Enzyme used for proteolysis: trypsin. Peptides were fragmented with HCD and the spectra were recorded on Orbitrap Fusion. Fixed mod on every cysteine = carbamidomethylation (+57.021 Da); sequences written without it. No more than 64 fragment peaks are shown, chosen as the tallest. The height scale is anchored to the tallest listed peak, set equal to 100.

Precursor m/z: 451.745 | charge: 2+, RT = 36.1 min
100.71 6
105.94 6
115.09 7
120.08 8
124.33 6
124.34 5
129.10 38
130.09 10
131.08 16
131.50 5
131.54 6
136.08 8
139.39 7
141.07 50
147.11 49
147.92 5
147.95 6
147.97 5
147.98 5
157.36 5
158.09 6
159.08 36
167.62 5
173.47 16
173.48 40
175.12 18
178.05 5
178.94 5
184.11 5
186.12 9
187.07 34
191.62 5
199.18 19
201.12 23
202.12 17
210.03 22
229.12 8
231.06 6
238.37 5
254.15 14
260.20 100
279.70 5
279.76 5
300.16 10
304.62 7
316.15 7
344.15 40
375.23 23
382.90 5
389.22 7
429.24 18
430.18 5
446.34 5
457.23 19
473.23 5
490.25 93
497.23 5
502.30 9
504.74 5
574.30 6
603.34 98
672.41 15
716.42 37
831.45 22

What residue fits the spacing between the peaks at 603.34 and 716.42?
Observed difference: 113.08. Matching residue: leucine or isoleucine (L/I). Residue mass: 113.08.

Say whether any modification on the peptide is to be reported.
Yes, it carries deamidation on N5.

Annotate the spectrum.
y1-H2O+ (129.10) | y1-NH3+ (130.09) | y1+ (147.11) | a2+ (159.08) | b2+ (187.07) | DI-CO internal (201.12) | DI internal (229.12) | N[+0.9840]D internal (231.06) | y2+ (260.20) | b3+ (300.16) | LN[+0.9840]D internal (344.15) | y3+ (375.23) | DILN[+0.9840] internal (457.23) | y4-NH3+ (473.23) | y4+ (490.25) | y5+ (603.34) | y6+ (716.42) | y7+ (831.45)

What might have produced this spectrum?
#1 ADILN[+0.9840]DIK | 0.99